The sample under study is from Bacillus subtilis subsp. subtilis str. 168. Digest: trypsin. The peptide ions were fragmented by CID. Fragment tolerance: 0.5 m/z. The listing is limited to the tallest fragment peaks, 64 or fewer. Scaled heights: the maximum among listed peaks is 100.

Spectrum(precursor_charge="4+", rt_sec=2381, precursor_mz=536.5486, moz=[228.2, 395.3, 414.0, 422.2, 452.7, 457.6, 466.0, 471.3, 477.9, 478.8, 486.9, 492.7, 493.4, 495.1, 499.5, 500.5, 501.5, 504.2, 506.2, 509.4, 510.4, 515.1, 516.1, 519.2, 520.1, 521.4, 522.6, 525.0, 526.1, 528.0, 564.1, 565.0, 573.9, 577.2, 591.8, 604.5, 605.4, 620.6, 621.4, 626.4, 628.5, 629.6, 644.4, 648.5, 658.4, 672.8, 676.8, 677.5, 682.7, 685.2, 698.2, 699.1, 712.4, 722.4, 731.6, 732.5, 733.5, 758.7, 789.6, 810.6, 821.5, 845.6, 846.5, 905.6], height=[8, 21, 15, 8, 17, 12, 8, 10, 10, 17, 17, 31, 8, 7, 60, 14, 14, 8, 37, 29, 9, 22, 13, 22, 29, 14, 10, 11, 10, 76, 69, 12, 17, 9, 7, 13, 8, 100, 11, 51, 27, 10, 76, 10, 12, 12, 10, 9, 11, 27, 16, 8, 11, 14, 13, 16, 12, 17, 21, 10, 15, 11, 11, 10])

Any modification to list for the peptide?
No modifications to list.

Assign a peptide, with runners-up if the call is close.
KQELEFELEGPIISNRLK
Estimated probability: 0.99
Runners-up: n/a

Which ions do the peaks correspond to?
y11 2+ = 620.6 | y10 2+ = 564.1 | y9 2+ = 499.5 | y13 3+ = 506.2 | b8 2+ = 509.4 | y12 2+ = 685.2 | b5 = 628.5 | b7 2+ = 452.7 | b9 2+ = 573.9 | y13 2+ = 758.7 | b5 iso1 = 629.6